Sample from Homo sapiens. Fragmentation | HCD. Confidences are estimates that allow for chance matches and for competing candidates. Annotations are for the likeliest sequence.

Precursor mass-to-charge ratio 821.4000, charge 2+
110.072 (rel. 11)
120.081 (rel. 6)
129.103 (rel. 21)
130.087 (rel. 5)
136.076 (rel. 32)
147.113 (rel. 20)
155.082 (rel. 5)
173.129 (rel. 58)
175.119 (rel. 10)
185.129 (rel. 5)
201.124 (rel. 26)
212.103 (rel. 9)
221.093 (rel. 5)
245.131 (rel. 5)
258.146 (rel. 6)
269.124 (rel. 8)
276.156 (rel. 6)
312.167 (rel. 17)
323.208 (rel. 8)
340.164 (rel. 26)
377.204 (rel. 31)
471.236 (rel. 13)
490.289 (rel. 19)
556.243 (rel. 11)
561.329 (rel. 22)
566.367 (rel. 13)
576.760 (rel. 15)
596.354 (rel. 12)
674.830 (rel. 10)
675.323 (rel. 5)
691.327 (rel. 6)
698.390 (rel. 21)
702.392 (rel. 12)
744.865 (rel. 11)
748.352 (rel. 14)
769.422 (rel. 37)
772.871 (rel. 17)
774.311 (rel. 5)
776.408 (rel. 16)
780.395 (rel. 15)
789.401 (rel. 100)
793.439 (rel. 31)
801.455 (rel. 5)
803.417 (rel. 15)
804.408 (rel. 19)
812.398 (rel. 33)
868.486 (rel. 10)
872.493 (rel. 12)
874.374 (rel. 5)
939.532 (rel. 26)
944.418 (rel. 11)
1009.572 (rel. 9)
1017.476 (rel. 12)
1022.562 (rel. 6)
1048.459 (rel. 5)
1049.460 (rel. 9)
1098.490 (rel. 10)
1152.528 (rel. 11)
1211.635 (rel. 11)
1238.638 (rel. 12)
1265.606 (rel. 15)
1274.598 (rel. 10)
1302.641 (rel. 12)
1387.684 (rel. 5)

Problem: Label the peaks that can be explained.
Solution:
110.072 → imm(H)
129.103 → y1-H2O
130.087 → y1-NH3
147.113 → y1
155.082 → b2
185.129 → int. AL
212.103 → b3
258.146 → y2-H2O
269.124 → b4
276.156 → y2
312.167 → a5
340.164 → b5
377.204 → y3
490.289 → y4
556.243 → b7
561.329 → y5
576.760 → b13 2+
674.830 → b15-H2O 2+
698.390 → y6
748.352 → b16 2+
769.422 → y7
772.871 → y16 2+
774.311 → b9
789.401 → precursor-CH4SO 2+
812.398 → precursor-H2O 2+
868.486 → y8
939.532 → y9
944.418 → b11
1017.476 → b12-CH4SO
1022.562 → y10-CH4SO
1152.528 → b13
1238.638 → y12-CH4SO
1265.606 → b14
1302.641 → y12

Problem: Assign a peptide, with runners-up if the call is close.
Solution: PGGGASEM(+15.99)AVAHALTEK
Match probability: 99%